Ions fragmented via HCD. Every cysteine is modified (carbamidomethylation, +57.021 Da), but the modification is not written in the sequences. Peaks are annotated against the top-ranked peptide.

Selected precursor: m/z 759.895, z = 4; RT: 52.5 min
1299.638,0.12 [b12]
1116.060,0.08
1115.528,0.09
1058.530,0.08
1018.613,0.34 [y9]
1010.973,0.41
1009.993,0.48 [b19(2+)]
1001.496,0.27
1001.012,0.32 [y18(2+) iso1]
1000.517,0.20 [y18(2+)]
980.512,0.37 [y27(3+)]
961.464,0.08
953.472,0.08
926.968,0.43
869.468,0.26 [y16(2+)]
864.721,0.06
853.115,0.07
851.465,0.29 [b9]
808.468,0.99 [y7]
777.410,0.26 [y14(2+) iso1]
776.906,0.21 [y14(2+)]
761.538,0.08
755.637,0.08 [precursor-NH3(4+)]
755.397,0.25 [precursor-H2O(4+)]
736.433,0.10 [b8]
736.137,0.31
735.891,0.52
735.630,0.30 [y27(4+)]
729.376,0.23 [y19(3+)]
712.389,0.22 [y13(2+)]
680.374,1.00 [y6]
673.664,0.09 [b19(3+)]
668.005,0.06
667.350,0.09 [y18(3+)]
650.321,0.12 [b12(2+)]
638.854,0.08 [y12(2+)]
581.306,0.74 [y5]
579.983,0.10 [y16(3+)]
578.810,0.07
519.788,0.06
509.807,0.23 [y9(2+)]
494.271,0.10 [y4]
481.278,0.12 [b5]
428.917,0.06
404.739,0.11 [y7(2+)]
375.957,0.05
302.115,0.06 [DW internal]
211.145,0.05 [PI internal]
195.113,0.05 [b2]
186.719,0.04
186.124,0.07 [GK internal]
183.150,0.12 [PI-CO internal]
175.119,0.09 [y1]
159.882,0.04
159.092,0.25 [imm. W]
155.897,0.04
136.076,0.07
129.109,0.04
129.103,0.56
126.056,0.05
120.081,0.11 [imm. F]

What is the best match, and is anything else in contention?
PPSAKAAIDWFDGKEFSGNPIKVSFATR
Reliability: 99%